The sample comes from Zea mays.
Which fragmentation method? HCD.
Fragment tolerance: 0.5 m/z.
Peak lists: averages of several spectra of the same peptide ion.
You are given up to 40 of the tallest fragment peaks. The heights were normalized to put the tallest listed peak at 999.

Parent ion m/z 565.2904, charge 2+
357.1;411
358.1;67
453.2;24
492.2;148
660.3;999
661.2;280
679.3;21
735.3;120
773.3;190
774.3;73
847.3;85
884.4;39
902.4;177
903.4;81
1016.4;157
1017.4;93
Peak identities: 492.2 (y4), 660.3 (y6 +PA), 773.3 (y7 +L), 902.4 (y8 +E), 1016.4 (y9 +N), 357.1 (b3 +INE), 884.4 (y8-18), 453.2 (b4-17), 358.1 (b3 13C), 661.2 (y6 13C), 774.3 (y7 13C), 903.4 (y8 13C), 1017.4 (y9 13C)
Peptide candidates:
  INELPASEEK (prob. 0.99)
PTMs: none; Matched intensity: 92%; Order taken from the database: P5-A6, S7-K10